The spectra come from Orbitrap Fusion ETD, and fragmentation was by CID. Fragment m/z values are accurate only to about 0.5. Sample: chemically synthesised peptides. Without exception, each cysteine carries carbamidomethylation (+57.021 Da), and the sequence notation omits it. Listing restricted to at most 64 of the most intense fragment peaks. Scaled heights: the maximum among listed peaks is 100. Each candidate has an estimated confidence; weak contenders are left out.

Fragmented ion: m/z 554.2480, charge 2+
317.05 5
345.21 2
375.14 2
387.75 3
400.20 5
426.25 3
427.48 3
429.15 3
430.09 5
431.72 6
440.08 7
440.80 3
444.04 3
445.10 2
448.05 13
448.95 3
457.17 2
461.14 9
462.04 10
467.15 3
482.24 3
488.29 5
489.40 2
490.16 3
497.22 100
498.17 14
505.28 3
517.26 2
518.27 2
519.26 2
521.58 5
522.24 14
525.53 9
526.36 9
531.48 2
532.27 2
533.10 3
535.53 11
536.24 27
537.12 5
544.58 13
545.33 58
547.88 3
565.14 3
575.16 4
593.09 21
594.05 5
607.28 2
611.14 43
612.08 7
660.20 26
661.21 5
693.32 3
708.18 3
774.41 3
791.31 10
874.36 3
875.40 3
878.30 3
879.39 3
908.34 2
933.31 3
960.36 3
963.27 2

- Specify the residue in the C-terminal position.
  That is arginine (R).

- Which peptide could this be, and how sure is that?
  {"GSGDMYPGPAR": "99%"}

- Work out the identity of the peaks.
  317.05: b4, 400.20: y4, 430.09: b5-H2O, 448.05: b5, 448.95: b5 isotope, 497.22: y5, 498.17: y5 isotope, 525.53: y10 2+, 545.33: prec-H2O 2+, 593.09: b6-H2O, 594.05: b6-H2O isotope, 611.14: b6, 612.08: b6 isotope, 660.20: y6, 661.21: y6 isotope, 708.18: b7, 791.31: y7, 933.31: b10, 963.27: y9

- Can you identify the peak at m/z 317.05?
  The ion b4 gives the peak at m/z 317.05; it corresponds to the first 4 residues (GSGD), charge 1+.

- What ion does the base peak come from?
  m/z 497.22 is assigned as y5, that is, the last 5 residues (PGPAR), charge 1+.

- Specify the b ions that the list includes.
  b4, b5, b6, b7 and b10.